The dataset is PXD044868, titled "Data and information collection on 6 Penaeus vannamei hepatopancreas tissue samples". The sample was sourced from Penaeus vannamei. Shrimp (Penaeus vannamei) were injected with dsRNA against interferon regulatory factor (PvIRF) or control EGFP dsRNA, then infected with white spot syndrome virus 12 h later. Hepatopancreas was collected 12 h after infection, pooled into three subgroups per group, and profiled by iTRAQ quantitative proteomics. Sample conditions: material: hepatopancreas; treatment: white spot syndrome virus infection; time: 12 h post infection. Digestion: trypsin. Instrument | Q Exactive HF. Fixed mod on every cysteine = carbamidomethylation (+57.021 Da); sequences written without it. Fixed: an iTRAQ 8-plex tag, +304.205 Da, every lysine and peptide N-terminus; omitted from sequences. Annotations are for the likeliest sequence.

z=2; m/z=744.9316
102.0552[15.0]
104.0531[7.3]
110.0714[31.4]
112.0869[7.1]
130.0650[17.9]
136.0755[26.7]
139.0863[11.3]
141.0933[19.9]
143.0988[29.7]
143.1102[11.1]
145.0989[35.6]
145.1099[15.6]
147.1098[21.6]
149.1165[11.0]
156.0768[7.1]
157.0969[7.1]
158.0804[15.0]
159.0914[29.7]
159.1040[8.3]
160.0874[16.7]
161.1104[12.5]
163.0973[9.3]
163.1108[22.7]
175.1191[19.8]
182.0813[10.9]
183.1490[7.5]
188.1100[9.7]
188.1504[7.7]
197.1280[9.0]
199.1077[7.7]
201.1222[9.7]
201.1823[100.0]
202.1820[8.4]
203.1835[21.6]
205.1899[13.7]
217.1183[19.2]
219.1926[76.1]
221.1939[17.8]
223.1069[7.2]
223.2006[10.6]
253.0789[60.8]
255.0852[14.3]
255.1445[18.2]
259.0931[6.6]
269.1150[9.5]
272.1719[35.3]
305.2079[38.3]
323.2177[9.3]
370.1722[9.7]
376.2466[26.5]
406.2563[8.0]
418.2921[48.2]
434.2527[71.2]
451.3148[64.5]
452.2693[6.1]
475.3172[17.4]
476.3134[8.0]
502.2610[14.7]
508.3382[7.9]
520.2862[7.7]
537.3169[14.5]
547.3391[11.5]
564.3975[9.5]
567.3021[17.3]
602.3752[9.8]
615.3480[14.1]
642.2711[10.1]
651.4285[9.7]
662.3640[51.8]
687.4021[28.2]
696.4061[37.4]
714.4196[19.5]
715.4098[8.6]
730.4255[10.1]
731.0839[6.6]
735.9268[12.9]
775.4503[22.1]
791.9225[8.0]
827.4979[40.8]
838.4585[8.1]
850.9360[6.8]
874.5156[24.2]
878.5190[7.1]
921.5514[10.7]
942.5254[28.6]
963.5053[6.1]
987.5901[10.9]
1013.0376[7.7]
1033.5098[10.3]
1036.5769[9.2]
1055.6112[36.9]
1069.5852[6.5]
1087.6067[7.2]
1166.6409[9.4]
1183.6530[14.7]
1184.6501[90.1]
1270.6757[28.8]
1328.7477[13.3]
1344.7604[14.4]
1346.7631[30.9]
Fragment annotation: 272.1719 (y2 +RP); 502.2610 (y4 +TE); 615.3480 (y5 +I); 714.4196 (y6 +V); 827.4979 (y7 +I); 942.5254 (y8 +D); 1055.6112 (y9 +L); 434.2527 (b1 +E); 547.3391 (b2 +L); 662.3640 (b3 +D); 775.4503 (b4 +I); 874.5156 (b5 +V); 987.5901 (b6 +I); 687.4021 (b9^2 +TER); 255.1445 (y2-NH3); 696.4061 (y6-H2O); 406.2563 (a1); 735.9268 (p-H2O^2); 102.0552 (E immonium); 112.0869 (R-NH3 immonium)
Rank 1: ELDIVITERP
Conf.: very strong
Not ruled out: none in contention
Mods: only the fixed ones
Molecular formula: C59[13C]7H113N16[15N]O21
Theoretical neutral mass: 1487.8502 Da
Precursor error: -1.1 ppm
Intensity explained: 26%
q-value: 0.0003
Source protein: Cytochrome P450 2L1 (C7M84_006579, A0A423TEL4)
Species: Penaeus vannamei
Precursor neutral mass: 1487.849 Da